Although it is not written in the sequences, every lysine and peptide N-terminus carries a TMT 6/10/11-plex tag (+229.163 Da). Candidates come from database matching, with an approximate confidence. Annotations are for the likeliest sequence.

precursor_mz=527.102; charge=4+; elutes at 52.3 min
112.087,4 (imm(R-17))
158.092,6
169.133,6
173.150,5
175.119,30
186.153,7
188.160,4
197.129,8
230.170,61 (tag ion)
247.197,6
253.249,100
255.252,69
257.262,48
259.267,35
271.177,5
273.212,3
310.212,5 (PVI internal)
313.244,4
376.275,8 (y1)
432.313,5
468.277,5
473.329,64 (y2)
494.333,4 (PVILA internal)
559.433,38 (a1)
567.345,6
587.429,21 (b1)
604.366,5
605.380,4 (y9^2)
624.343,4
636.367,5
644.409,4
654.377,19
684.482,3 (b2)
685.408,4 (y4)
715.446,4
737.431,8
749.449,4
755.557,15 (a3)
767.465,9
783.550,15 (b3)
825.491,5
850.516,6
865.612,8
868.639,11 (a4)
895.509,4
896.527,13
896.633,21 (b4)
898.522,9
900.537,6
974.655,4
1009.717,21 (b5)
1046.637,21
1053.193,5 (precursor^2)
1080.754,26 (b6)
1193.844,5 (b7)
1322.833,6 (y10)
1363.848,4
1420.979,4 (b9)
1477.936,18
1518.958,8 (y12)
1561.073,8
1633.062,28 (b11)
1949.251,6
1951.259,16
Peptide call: KPVILALARPDPK - 99%
Elemental formula: C90[13C]12H176N21[15N]3O22
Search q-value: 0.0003
From protein: Sucrose-phosphate synthase (KIW84_041248, A0A9D4X7K4)
Position in protein: 482-494
Measured neutral mass: 2104.379 Da

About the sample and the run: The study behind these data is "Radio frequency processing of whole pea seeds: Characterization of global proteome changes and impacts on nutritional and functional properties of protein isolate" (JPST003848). The sample was obtained from Lathyrus oleraceus subsp. oleraceus. Sample details: material: seed protein isolate. Cleavage enzyme: trypsin. Note that the instrument was Q Exactive.